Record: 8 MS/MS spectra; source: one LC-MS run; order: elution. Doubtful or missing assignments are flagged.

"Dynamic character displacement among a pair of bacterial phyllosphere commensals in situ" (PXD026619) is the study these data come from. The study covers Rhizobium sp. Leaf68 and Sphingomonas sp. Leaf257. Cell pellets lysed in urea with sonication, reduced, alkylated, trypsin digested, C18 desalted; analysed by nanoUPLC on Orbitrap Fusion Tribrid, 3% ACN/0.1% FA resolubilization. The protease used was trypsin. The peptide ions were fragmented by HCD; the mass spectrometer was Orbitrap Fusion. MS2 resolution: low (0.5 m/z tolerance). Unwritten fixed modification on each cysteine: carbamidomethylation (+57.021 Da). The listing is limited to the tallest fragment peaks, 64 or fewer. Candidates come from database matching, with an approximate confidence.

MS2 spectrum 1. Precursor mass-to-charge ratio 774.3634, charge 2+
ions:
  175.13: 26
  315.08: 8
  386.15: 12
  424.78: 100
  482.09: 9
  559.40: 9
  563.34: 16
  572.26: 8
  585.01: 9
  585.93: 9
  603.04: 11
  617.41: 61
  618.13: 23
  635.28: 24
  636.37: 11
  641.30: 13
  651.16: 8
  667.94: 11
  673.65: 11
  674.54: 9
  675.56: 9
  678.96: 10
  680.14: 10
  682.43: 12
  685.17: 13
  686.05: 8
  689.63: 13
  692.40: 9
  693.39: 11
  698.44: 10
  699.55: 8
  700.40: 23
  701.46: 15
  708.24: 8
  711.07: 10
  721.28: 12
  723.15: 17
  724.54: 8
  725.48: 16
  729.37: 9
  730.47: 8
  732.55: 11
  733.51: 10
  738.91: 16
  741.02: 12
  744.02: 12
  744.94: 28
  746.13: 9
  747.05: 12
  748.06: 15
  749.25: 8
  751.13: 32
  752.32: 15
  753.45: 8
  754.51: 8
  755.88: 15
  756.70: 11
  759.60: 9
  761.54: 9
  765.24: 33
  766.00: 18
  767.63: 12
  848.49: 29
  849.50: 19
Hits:
* AQDAAQN[+0.9840]GRPYAER | 0.99
Explained peaks:
m/z 175.13: y(1)+
m/z 315.08: b(3)+
m/z 386.15: b(4)+
m/z 424.78: y(7)++
m/z 617.41: y(11)++
m/z 635.28: y(5)+
m/z 636.37: y(5)+ iso1
m/z 700.40: b(7)+
m/z 765.24: parent-H2O++
m/z 848.49: y(7)+
m/z 849.50: y(7)+ iso1

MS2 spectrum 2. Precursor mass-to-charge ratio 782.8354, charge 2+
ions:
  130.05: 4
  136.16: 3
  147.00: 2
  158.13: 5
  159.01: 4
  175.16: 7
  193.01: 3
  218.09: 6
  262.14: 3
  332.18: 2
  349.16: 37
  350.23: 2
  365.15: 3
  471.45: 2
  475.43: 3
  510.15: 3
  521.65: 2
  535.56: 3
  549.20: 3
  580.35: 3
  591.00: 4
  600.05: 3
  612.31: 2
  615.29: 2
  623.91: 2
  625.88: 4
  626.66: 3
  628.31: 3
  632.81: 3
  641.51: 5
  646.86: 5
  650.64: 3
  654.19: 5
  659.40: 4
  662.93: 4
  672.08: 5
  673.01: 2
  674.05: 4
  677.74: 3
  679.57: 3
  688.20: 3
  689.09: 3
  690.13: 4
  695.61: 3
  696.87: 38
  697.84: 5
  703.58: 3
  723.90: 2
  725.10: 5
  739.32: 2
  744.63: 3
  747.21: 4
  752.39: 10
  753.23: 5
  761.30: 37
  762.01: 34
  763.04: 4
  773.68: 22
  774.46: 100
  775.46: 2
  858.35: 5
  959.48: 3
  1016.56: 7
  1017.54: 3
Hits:
* [+43.0058]-EAYRGSSSYGDSSR | 0.35
Explained peaks:
m/z 136.16: imm Y
m/z 158.13: y(1)-NH3+
m/z 175.16: y(1)+
m/z 262.14: y(2)+
m/z 332.18: y(3)-NH3+
m/z 349.16: y(3)+
m/z 350.23: y(3)+ iso1
m/z 690.13: b(6)-NH3+
m/z 696.87: y(13)++
m/z 773.68: parent-H2O++
m/z 858.35: y(8)+

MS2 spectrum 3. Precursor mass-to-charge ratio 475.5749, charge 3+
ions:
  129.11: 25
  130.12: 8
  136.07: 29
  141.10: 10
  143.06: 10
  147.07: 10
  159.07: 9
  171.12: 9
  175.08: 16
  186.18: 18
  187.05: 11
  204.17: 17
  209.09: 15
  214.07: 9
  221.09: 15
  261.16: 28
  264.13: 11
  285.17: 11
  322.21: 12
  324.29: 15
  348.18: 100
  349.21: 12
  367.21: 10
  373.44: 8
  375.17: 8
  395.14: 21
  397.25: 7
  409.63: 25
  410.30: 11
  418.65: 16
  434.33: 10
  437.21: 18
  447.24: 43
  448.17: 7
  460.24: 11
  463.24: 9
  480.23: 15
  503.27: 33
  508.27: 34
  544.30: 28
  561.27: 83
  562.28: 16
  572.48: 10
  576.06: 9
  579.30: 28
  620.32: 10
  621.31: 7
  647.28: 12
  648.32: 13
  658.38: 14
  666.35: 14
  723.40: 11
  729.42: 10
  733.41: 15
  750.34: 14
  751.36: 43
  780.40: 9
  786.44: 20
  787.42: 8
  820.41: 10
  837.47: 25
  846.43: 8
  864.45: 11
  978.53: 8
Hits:
* ADAHLAN[+0.9840]GLNVSGGK | 0.90
Explained peaks:
m/z 129.11: y(1)-H2O+
m/z 147.07: y(1)+
m/z 159.07: a(2)+
m/z 204.17: y(2)+
m/z 261.16: y(3)+
m/z 348.18: y(4)+
m/z 367.21: a(4)+ or b(8)-H2O++
m/z 395.14: b(4)+
m/z 447.24: y(5)+
m/z 448.17: y(5)+ iso1
m/z 480.23: a(5)+
m/z 508.27: b(5)+
m/z 544.30: y(6)-NH3+
m/z 561.27: y(6)+
m/z 562.28: y(6)+ iso1
m/z 579.30: b(6)+
m/z 620.32: y(13)++
m/z 751.36: b(8)+
m/z 846.43: y(9)+
m/z 864.45: b(9)+
m/z 978.53: b(10)+

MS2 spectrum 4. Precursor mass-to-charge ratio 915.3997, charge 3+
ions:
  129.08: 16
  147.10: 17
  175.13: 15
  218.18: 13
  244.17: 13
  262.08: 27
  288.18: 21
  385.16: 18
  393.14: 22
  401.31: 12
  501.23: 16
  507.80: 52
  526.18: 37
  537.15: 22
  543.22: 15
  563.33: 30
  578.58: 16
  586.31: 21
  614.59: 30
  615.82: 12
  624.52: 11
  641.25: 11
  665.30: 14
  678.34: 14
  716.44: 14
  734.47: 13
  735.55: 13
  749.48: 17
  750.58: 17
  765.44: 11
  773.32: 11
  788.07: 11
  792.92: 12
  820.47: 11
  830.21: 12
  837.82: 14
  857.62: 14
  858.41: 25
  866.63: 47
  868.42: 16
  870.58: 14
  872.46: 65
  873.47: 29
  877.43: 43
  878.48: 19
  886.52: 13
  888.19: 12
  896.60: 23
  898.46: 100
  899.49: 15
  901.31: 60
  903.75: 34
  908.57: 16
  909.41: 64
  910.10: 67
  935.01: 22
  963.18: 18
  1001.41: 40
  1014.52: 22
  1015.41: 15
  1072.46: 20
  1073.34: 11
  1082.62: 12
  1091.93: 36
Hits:
* [+43.0058]-GRGPDSCIDAVGCEAAAHGAADAVMDK | 0.60
Explained peaks:
m/z 129.08: y(1)-H2O+ or b(2)++
m/z 147.10: y(1)+
m/z 244.17: y(2)-H2O+
m/z 262.08: y(2)+
m/z 393.14: y(3)+
m/z 501.23: b(9)++
m/z 507.80: y(10)++
m/z 526.18: b(5)+
m/z 543.22: y(11)++
m/z 563.33: y(5)+
m/z 586.31: b(11)++
m/z 614.59: y(13)++
m/z 678.34: y(6)+
m/z 749.48: y(7)+
m/z 773.32: b(7)+
m/z 820.47: y(8)+
m/z 830.21: b(16)++ or y(25)+++
m/z 858.41: a(8)+
m/z 868.42: b(8)-H2O+
m/z 872.46: y(18)++
m/z 877.43: y(9)+
m/z 878.48: y(9)+ iso1
m/z 886.52: b(8)+
m/z 909.41: parent-H2O+++
m/z 963.18: b(19)++
m/z 1001.41: b(9)+
m/z 1014.52: y(10)+
m/z 1015.41: y(10)+ iso1
m/z 1072.46: b(10)+
m/z 1073.34: b(10)+ iso1
m/z 1082.62: b(22)-H2O++
m/z 1091.93: b(22)++

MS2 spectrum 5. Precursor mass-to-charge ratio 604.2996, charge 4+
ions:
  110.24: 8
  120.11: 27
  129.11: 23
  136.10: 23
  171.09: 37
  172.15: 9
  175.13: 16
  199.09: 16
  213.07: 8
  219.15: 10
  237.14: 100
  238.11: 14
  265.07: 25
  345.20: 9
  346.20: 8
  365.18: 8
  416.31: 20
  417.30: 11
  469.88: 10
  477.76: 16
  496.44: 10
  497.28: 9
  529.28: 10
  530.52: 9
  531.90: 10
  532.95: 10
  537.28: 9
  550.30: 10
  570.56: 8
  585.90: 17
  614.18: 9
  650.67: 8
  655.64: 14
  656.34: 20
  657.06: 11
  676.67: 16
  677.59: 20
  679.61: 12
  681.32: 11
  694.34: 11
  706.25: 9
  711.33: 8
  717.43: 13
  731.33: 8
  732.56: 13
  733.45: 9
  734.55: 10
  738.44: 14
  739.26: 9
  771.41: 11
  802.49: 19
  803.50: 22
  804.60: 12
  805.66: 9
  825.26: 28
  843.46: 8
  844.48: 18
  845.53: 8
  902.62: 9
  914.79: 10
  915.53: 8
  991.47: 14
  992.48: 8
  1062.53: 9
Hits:
* TYLDSGKPSLASMAFYENYKK as its M+1 isotope | 0.99
Explained peaks:
m/z 120.11: imm F
m/z 136.10: imm Y
m/z 237.14: a(2)+
m/z 265.07: b(2)+
m/z 496.44: y(7)++
m/z 531.90: b(10)++ or y(8)++
m/z 676.67: y(11)++ or b(13)++
m/z 679.61: y(18)+++
m/z 681.32: y(5)+
m/z 825.26: y(14)++
m/z 844.48: y(6)+
m/z 845.53: y(6)+ iso1
m/z 991.47: y(7)+
m/z 992.48: y(7)+ iso1
m/z 1062.53: y(8)+ or b(10)+

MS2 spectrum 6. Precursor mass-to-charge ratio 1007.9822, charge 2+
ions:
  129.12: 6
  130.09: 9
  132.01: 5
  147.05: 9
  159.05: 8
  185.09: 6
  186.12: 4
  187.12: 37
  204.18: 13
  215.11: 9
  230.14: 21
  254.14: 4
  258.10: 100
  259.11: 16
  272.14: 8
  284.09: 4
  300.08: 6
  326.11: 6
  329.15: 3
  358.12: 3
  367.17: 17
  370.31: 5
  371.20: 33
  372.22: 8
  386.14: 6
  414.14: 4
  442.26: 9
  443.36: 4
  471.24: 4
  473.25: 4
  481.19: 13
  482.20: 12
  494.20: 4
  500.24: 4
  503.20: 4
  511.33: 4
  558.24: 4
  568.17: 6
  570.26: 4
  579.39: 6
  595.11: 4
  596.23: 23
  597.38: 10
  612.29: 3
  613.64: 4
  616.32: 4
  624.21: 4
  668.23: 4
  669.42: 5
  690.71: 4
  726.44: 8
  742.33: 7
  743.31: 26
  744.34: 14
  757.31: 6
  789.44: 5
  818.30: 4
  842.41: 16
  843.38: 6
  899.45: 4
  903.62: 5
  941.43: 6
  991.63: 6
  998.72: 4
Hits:
* AWIAGSSATNDVVFNN[+0.9840]YGK | 0.50
* AWIAGSSATNDVVFN[+0.9840]NYGK | 0.45
The fragments leave the site open.
Explained peaks for the first candidate:
m/z 129.12: y(1)-H2O+
m/z 130.09: y(1)-NH3+
m/z 147.05: y(1)+
m/z 159.05: imm W
m/z 187.12: y(2)-NH3+
m/z 204.18: y(2)+
m/z 230.14: a(2)+
m/z 258.10: b(2)+
m/z 367.17: y(3)+
m/z 371.20: b(3)+
m/z 372.22: b(3)+ iso1
m/z 414.14: a(4)+
m/z 442.26: b(4)+
m/z 471.24: a(5)+
m/z 481.19: b(5)-H2O+
m/z 482.20: y(4)+
m/z 558.24: a(6)+
m/z 596.23: y(5)+
m/z 597.38: y(5)+ iso1
m/z 726.44: b(8)-H2O+ or y(6)-NH3+
m/z 743.31: y(6)+
m/z 744.34: b(8)+
m/z 842.41: y(7)+
m/z 843.38: y(7)+ iso1

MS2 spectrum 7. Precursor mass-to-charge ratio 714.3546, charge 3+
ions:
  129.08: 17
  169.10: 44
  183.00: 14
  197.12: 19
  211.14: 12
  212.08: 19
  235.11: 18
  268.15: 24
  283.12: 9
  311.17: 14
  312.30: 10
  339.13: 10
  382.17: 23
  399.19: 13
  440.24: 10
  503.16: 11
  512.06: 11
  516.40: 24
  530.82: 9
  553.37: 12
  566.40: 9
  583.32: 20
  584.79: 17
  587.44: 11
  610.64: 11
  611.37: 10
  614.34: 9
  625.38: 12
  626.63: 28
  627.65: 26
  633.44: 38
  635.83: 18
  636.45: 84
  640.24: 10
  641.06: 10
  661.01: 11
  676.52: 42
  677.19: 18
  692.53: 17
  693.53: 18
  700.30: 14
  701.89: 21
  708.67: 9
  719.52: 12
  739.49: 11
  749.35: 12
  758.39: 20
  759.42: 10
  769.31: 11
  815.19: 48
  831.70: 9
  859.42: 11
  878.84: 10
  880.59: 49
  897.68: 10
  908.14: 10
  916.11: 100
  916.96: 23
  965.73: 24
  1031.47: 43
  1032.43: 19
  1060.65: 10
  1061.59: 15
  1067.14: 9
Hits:
* [+43.0058]-APVAMILHPHPNAGGTMNNR | 0.75
Explained peaks:
m/z 212.08: b(2)+
m/z 283.12: a(3)+
m/z 311.17: b(3)+
m/z 382.17: b(4)+
m/z 516.40: y(10)++
m/z 584.79: y(11)++
m/z 633.44: y(12)++
m/z 676.52: y(19)+++
m/z 701.89: y(13)++
m/z 708.67: parent-H2O+++
m/z 739.49: b(7)+
m/z 749.35: y(7)+
m/z 758.39: y(14)++
m/z 815.19: y(15)++
m/z 880.59: y(16)++
m/z 916.11: y(17)++
m/z 965.73: y(18)++
m/z 1031.47: y(10)+
m/z 1032.43: y(10)+ iso1

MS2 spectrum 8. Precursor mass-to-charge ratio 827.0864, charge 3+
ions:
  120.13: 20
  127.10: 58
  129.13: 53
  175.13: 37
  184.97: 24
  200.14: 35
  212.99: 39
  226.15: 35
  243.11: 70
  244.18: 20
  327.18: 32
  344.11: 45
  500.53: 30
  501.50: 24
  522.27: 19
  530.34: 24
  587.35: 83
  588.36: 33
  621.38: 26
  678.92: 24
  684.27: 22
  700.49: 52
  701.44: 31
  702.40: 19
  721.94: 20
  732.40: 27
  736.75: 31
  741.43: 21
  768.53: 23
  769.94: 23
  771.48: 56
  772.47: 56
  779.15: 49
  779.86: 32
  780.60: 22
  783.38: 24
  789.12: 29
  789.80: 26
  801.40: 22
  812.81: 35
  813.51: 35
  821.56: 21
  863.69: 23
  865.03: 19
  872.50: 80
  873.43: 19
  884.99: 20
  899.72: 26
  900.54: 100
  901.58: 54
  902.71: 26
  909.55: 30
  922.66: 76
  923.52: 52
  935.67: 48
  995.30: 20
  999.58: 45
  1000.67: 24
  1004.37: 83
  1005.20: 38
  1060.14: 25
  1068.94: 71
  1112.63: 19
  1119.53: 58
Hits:
* [+43.0058]-AKTEYTGQSDDQLVEALGNLKR | 0.85
Explained peaks:
m/z 175.13: y(1)+
m/z 226.15: b(2)-NH3+
m/z 243.11: b(2)+
m/z 327.18: b(3)-NH3+
m/z 344.11: b(3)+
m/z 500.53: y(9)++
m/z 530.34: y(4)+
m/z 587.35: y(5)+
m/z 588.36: y(5)+ iso1
m/z 684.27: b(12)++
m/z 700.49: y(6)+
m/z 701.44: y(6)+ iso1
m/z 771.48: y(7)+
m/z 779.86: y(14)++
m/z 789.12: y(21)+++
m/z 900.54: y(8)+
m/z 901.58: y(8)+ iso1
m/z 922.66: y(17)++
m/z 999.58: y(9)+
m/z 1000.67: y(9)+ iso1
m/z 1004.37: y(18)++
m/z 1068.94: y(19)++
m/z 1112.63: y(10)+
m/z 1119.53: y(20)++